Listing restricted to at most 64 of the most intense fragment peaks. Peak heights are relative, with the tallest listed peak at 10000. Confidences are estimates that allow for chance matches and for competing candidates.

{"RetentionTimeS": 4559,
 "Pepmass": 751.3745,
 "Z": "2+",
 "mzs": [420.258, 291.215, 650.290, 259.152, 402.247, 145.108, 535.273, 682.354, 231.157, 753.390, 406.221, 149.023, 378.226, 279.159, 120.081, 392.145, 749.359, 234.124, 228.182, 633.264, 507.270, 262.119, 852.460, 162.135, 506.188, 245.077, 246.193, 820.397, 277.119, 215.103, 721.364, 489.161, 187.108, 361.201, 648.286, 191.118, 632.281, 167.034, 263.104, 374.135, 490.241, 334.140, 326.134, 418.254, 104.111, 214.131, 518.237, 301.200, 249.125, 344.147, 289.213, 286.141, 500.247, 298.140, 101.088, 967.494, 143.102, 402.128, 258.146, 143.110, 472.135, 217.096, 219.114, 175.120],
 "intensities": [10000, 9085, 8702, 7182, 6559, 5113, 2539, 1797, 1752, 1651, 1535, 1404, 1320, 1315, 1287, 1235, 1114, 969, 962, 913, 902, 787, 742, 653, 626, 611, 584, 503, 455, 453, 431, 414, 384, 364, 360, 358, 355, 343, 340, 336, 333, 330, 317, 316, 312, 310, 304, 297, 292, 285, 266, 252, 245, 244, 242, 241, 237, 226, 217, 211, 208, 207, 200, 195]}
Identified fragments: 291.22: y1, 420.26: y2, 682.35: y4, 753.39: y5, 852.46: y6, 259.15: b1, 406.22: b2, 650.29: b4, 749.36: b5, 820.40: b6, 402.25: y2-H2O, 518.24: b3-NH3, 632.28: b4-H2O, 633.26: b4-NH3, 231.16: a1, 378.23: a2, 507.27: a3, 721.36: a5, 187.11: DV-CO internal, 191.12: AF-CO internal, 215.10: DV internal, 219.11: AF internal, 245.08: ED internal, 249.13: FE-CO internal, 263.10: FD internal, 277.12: FE internal, 286.14: DVA internal, 326.13: EDV-H2O internal, 334.14: AFD internal, 344.15: EDV internal, 374.14: FED-H2O internal, 392.15: FED internal, 120.08: immonium F, 145.11: cleaved tag
Hits:
#1 [+144.1021]-NFEDVAFDEK[+144.1021] (0.99)
Modifications: an iTRAQ 4-plex tag on the N-terminus and an iTRAQ 4-plex tag on K10 | Chemical formula: C62[13C]6H100N14[15N]2O22 | Theoretical neutral mass: 1500.7340 Da | Precursor error: +0.3 ppm | Share of listed intensity explained: 81% | Bonds covered: 7 of 9 | From protein: Protein disulfide-isomerase (P4HB, P07237) | Precursor neutral mass: 1500.734 Da

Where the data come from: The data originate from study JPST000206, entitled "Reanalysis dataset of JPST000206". Species of origin: Homo sapiens. Cleavage enzyme: trypsin. Spectra were acquired on LTQ Orbitrap Velos.